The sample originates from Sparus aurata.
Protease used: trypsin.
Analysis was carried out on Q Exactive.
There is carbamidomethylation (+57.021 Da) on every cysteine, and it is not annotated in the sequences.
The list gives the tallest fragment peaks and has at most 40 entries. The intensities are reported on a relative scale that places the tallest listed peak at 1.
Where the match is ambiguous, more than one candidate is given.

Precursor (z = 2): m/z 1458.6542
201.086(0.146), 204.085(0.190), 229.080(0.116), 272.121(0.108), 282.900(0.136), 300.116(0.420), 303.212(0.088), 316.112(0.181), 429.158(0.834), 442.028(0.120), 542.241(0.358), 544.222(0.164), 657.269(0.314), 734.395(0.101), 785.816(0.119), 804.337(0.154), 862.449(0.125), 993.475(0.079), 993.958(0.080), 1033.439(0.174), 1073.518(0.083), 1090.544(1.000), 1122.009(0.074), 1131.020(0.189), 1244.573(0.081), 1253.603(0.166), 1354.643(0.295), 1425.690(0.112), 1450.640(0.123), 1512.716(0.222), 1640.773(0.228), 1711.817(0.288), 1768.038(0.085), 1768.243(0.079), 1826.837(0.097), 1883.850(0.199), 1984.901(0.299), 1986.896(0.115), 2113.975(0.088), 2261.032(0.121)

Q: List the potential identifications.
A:
1. (ac)-ADAELDFQTGDAGASATYPMQCSALRK (firm)

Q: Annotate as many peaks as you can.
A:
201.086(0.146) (a2), 204.085(0.190) (unassigned), 229.080(0.116) (b2), 272.121(0.108) (a3), 282.900(0.136) (unassigned), 300.116(0.420) (b3), 303.212(0.088) (y2), 316.112(0.181) (int DAE), 429.158(0.834) (b4), 442.028(0.120) (unassigned), 542.241(0.358) (b5), 544.222(0.164) (unassigned), 657.269(0.314) (b6), 734.395(0.101) (y6), 785.816(0.119) (unassigned), 804.337(0.154) (b7), 862.449(0.125) (y7), 993.475(0.079) (unassigned), 993.958(0.080) (unassigned), 1033.439(0.174) (b9), 1073.518(0.083) (y9-NH3), 1090.544(1.000) (y9), 1122.009(0.074) (y21-NH3^2+), 1131.020(0.189) (unassigned), 1244.573(0.081) (y23^2+), 1253.603(0.166) (y10), 1354.643(0.295) (y11), 1425.690(0.112) (y12), 1450.640(0.123) (unassigned), 1512.716(0.222) (y13), 1640.773(0.228) (y15), 1711.817(0.288) (y16), 1768.038(0.085) (unassigned), 1768.243(0.079) (unassigned), 1826.837(0.097) (y17), 1883.850(0.199) (y18), 1984.901(0.299) (y19), 1986.896(0.115) (unassigned), 2113.975(0.088) (unassigned), 2261.032(0.121) (unassigned)

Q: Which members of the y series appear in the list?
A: y2, y6, y7, y9, y10, y11, y12, y13, y15, y16, y17, y18, y19 and y23.

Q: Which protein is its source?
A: Eukaryotic translation initiation factor 5A (EIF5A, A0A671W771), residues 2 to 28.